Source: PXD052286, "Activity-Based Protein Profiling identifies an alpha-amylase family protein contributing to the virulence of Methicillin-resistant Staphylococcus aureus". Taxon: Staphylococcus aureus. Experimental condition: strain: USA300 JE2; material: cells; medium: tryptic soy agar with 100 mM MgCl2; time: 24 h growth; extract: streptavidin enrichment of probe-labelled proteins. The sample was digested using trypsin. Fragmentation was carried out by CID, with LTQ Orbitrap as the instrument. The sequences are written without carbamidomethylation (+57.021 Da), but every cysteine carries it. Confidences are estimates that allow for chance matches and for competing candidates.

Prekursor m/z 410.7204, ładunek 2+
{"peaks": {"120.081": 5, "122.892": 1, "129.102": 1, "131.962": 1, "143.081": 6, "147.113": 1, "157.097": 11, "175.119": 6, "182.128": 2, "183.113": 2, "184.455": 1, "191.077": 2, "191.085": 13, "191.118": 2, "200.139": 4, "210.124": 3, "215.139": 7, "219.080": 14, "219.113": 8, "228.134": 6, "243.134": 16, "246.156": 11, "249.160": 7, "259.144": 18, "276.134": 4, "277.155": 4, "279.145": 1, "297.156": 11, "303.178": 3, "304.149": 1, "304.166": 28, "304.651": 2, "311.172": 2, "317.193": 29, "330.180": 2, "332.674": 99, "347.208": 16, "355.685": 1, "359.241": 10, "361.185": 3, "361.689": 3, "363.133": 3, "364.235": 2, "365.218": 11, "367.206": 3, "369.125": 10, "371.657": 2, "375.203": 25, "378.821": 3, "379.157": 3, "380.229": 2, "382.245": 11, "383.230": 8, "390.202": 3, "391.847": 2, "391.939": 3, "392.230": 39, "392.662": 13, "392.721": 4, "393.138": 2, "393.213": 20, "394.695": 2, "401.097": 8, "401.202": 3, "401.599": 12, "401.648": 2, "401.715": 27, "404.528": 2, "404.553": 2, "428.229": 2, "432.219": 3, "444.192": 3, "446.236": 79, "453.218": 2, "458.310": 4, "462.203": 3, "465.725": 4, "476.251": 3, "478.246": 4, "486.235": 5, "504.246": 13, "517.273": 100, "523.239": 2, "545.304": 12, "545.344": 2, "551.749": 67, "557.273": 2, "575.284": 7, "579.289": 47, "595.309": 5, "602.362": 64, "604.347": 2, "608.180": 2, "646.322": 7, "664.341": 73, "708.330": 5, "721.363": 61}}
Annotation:
175.119: y1+
191.085: a2+
219.080: b2+
246.156: y2+
359.241: y3+
363.133: b4+
367.206: y7++
401.715: precursor-H2O++
444.192: b5-H2O+
458.310: y4+
462.203: b5+
545.344: y5+
557.273: b6-H2O+
575.284: b6+
602.362: y6+
646.322: b7+
Matches:
- SMGSVIAR - high
Modifications: none; Molecular formula: C33H61N11O11S; Error: -1.2 ppm; Bonds covered: 7 of 7; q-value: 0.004; Observed mass: 819.426 Da; Peptide ends: one end was not made by the enzyme